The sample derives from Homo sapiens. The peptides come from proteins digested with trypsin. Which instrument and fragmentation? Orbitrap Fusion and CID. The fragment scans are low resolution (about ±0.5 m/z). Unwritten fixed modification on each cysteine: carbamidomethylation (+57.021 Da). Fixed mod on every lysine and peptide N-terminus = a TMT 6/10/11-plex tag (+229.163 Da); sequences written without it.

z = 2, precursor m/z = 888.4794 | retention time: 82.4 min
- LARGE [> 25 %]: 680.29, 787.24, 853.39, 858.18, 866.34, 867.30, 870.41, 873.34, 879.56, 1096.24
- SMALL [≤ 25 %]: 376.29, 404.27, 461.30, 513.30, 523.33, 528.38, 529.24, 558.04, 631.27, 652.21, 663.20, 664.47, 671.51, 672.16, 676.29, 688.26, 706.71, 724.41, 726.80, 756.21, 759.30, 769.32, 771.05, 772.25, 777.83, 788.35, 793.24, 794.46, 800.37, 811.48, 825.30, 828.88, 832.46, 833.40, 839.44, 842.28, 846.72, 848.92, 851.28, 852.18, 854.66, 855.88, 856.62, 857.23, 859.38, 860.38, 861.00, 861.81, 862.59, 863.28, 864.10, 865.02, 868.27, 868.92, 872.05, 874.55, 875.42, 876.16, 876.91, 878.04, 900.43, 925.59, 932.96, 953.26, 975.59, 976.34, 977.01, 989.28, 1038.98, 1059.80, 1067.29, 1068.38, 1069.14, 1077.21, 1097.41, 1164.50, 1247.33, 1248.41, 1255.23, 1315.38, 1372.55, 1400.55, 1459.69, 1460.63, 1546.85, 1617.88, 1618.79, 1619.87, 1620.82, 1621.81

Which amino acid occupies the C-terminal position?
R = arginine.

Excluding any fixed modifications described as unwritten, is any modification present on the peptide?
No, there is none to report.

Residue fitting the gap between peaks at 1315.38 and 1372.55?
A gap of 57.17 fits glycine (G), residue mass 57.02.

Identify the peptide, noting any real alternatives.
SSGPTQVPLPSSSFR 0.99

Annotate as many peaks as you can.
[(680.29, "y6"), (793.24, "y7 +L"), (989.28, "y9 +VP"), (1315.38, "y12 +PTQ"), (1372.55, "y13 +G"), (1459.69, "y14 +S"), (558.04, "b4"), (787.24, "b6 +TQ"), (1096.24, "b9 +VPL"), (769.32, "b6-H2O"), (631.27, "a5"), (759.30, "a6"), (879.56, "p-H2O²⁺"), (788.35, "b6 iso1"), (1097.41, "b9 iso1"), (1460.63, "y14 iso1")]

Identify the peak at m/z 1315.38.
That peak, m/z 1315.38, is y12: the last 12 residues (PTQVPLPSSSFR), charge 1+.

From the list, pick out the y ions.
y6, y7, y9, y12, y13 and y14.

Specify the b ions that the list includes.
b4, b6 and b9.

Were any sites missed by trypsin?
No missed sites.